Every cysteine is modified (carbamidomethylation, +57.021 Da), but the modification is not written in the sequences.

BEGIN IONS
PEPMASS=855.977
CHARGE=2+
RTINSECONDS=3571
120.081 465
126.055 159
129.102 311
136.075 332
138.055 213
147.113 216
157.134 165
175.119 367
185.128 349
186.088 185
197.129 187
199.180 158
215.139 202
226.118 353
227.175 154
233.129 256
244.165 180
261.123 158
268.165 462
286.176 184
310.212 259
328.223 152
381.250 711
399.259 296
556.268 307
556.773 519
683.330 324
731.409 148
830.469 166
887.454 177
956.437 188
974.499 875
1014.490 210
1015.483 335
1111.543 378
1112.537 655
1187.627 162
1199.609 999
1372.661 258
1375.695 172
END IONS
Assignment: LALTLPQPSMTSGVAPK (80%); LATLLPQPSMTSGVAPK (10%)
Two adjacent residues could be the other way round.
Ion assignments (top candidate): 1199.61 [y12] | 974.50 [y10] | 381.25 [b4-H2O] | 268.17 [int VAP] | 185.13 [b2] | 129.10 [y1-H2O] | 399.26 [b4] | 310.21 [int LTL-H2O] | 147.11 [y1] | 286.18 [int ALT] | 244.17 [y2] | 157.13 [a2] | 328.22 [int LTL]

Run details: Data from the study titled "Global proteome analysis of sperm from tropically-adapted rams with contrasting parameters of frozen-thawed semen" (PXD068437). The sample analysed here came from Ovis aries. Recorded for this sample: strain: hair sheep. Digestion protease: trypsin. The measurements were made on Q Exactive Plus.